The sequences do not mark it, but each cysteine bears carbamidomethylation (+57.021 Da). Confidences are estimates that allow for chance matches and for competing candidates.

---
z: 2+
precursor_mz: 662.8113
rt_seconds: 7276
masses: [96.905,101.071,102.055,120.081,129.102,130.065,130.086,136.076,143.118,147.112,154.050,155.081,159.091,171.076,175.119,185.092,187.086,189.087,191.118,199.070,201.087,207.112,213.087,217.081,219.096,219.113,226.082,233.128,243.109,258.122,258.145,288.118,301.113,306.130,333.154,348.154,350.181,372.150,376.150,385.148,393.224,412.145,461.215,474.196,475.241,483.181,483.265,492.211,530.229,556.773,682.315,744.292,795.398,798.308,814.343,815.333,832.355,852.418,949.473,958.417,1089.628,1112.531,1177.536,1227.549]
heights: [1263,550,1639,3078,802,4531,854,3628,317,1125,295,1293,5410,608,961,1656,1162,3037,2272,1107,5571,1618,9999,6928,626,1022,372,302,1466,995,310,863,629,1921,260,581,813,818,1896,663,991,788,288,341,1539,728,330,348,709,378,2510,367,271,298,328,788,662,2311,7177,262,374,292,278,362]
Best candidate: PDYPGLSSDAFR
How sure: 99%
Modified residues: none | Theoretical neutral mass: 1323.6095 Da | Measured neutral mass: 1323.608 Da
Marked peaks: 120.081: Imm-F, 136.076: Imm-Y, 155.081: int PG, 175.119: y1, 185.092: a2, 191.118: int AF-CO, 213.087: b2, 219.113: int AF, 258.145: int GLS, 348.154: a3, 376.150: b3, 393.224: y3, 475.241: y9^2, 530.229: b5, 556.773: y10^2, 682.315: y6, 795.398: y7, 852.418: y8, 949.473: y9, 1112.531: y10

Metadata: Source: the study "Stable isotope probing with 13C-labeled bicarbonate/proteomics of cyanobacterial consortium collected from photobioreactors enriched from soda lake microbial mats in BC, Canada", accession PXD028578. The sample is from Phormidium sp. OSCR. Sample details: material: cell pellet; treatment: 13C-bicarbonate (2% 13C); setting: stirred photobioreactor, 16:8 h light:dark. Protease used: trypsin. These are HCD spectra acquired on Q Exactive.